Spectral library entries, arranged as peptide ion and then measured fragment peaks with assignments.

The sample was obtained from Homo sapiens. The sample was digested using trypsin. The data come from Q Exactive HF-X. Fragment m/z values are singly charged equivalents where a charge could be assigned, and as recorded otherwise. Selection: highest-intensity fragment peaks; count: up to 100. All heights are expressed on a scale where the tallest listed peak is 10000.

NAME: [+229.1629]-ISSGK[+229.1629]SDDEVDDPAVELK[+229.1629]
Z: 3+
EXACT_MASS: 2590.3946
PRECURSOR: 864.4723
Mass          norm. int.    annotation
110.0713      220
136.0758      482
138.0550      558
141.1023      126           internal-PA-CO
155.0816      127
158.1298      138
159.1332      532
168.0655      213
169.0972      404           internal-PA
175.1190      352
175.1563      182
176.1598      863
185.0923      140
186.0763      172
188.1598      485
204.0868      341
218.1499      221
229.1671      130
230.1704      6362          cleaved tag
248.1809      1061
268.1656      164           internal-PAV
273.2126      149
284.1241      142           internal-DPA
306.1446      210
313.2437      159
315.2592      884           a1
331.2339      355
343.2544      1201          b1
376.2758      3067          y1
397.2076      395           internal-PAVE
430.2868      568           b2
433.1930      140
489.3599      2112          y2
517.3181      177           b3
535.3068      187
600.3899      248           y3-H2O
618.4027      2216          y3
648.3911      145
717.4706      1284          y4
727.4347      659
773.4710      153
788.5093      472           y5
791.4099      227
797.0761      336
885.5616      6528          y6
905.4942      159
931.5967      150           b5
975.5284      318
988.0132      223
1000.5880     1154          y7
1030.5951     243
1038.5507     144
1061.6742     140
1076.7104     318
1090.5581     653
1115.6125     477           y8
1133.6573     3060          b7
1176.6942     133
1208.6403     196
1214.6803     150           y9
1215.6979     382
1219.6042     346
1248.6838     5255          b8
1343.7255     361           y10
1349.7314     597           a9
1364.5970     592
1377.7273     2460          b9
1401.8699     515
1420.8193     169
1433.6920     464
1448.7977     492           a10
1455.7755     133
1458.7489     184           y11
1470.8751     209
1476.7966     608           b10
1493.8187     232
1530.7037     164
1548.7227     1827
1591.8223     3852          b11
1634.8651     207
1664.9000     370
1688.8403     1015          b12-H2O
1706.8503     10000         b12
1745.9814     174
1803.9027     583           b13
1847.9464     130
1857.9210     168           b14-NH3
1874.9384     1425          b14
2104.0549     674
2162.1208     255           y16
2250.1638     643
2276.1411     186
2362.2263     354
2371.1931     240
2389.2217     632
2416.2544     449
2434.2720     3758
2437.3965     257
2574.3853     765
2592.3936     9024
$$$$
Probability: 99%

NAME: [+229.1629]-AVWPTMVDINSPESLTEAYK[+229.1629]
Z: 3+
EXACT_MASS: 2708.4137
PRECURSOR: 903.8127
Mass          norm. int.    annotation
101.0710      323
102.0549      394           imm(E)
104.0529      2176          imm(M)
110.0713      1160
120.0808      1401
136.0759      1180          imm(Y)
157.0974      391           internal-SP-CO
159.0918      506           imm(W)
167.0817      398           internal-SP-H2O
171.1131      358           internal-PT-CO
173.1286      449           internal-SL-CO
175.1191      723
175.1565      434
176.1598      459
181.0973      677           internal-PT-H2O
183.1494      340
185.0923      719           internal-SP
188.1599      572
199.1079      1766          internal-PT
201.1236      1131          internal-SL
202.0824      1272          internal-NS
203.1215      391
217.1335      420
227.1029      2766          internal-PE
228.1346      592           internal-IN
229.1185      612           internal-DI
229.1550      3674
230.1705      7860          cleaved tag
231.0979      445           internal-TE
245.1284      422
248.1811      1974
273.2126      655           a1
286.1385      412
296.1253      3474          internal-SPE-H2O
301.2076      2211          b1
302.1348      352           internal-TEA
314.1350      3235          internal-SPE
315.1664      362           internal-INS
317.2027      496
330.1487      424           internal-PTM
343.1613      544           internal-DIN
346.1434      879           internal-MVD
372.2811      1009          a2
376.2761      8017          y1
381.2134      517
383.1570      796
399.2236      343
400.2764      7436          b2
409.2083      564
427.2186      336           internal-PESL
430.2864      519
473.3301      484
477.2297      347
510.2563      557
539.3398      6267          y2
542.3659      415
544.2441      1658          internal-PTMVD
558.3611      1562          a3
586.3558      10000         b3
610.3770      5878          y3
655.4133      539           a4
683.4080      640           b4
703.3656      350
721.4088      418           y4-H2O
730.3235      365
738.4507      387
739.4207      3666          y4
748.3875      715
756.4611      471           a5
766.4459      3991          b5-H2O
784.4565      4538          b5
821.4875      536
840.4678      5230          y5
867.4587      355
887.5029      777           a6
895.4542      631
897.4862      2366          b6-H2O
915.4977      3552          b6
953.5524      1200          y6
1014.5656     2311          b7
1022.5717     343           y7-H2O
1040.5848     1672          y7
1111.5819     511           b8-H2O
1129.5927     6779          b8
1163.6274     2666
1169.6268     541           y8
1235.6671     1962
1242.6764     1265          b9
1248.6687     522           y9-H2O
1266.6790     3151          y9
1306.7419     1201
1333.7336     532
1353.7114     568           y10
1356.7188     1166          b10
1443.7520     1189          b11
1467.7532     562           y11
1550.8606     541
1649.8372     394
1741.9449     416
1806.9573     1837
$$$$
Probability: 99%

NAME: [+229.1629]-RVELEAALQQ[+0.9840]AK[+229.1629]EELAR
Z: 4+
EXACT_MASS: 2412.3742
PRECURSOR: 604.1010
Mass          norm. int.    annotation
101.0709      310           imm(Q)
102.0549      337           imm(E)
158.0924      185           y1-NH3
173.0558      148
175.1190      1001          y1
193.6393      171           b1^2+
229.1297      148           y2-NH3
230.1703      619           cleaved tag
242.1499      110           internal-LQ
243.1340      109           internal-EL
246.1561      105           y2
272.1240      123           internal-EAA
359.2401      394           y3
364.2362      103           b4^2+
376.2758      201
468.3134      143           b2-NH3
478.2863      193
487.7950      128           y6^2+
488.2819      352           y4
558.3448      184           internal-Q[+0.9840]AK[+229.1629]
586.3875      484           a3
591.3706      629
597.3564      635           b3-NH3
614.3823      1112          b3
617.3251      289           y5
684.8885      316           b10^2+
687.3869      213           internal-Q[+0.9840]AK[+229.1629]E
690.4386      374
699.4713      275
710.4396      309           b4-NH3
828.5141      622           a5
839.4825      443           b5-NH3
856.5095      1526          b5
862.4879      464
888.4979      307
899.5510      405           a6
910.5189      212           b6-NH3
927.5459      1569          b6
944.4924      102
970.5896      804           a7
981.5587      173           b7-NH3
990.5468      298
998.5834      2949          b7
1017.5417     281
1045.6208     892           y7
1050.0756     138
1083.6743     400           a8
1111.6672     1170          b8
1124.7385     129
1128.5787     231
1128.6940     238
1145.6008     346
1174.6635     903           y8
1206.8073     313
1211.7307     187           a9
1239.7260     781           b9
1258.6836     163
1285.6934     600           y9-NH3
1302.7220     1328          y9
1329.7211     103
1340.7686     109
1400.7601     141
1415.8062     1024          y10
1439.8112     103           b11
1486.8428     620           y11
1557.8820     821           y12
1686.9246     283           y13
1797.0647     208           b12
1800.0078     239           y14
1926.1086     377           b13
2055.1519     968           b14
2168.2288     135           b15
2184.2197     101
2239.2424     565
2256.2615     2299
2285.2573     106
2395.3667     499
2413.3831     10000         p
$$$$
Probability: 99%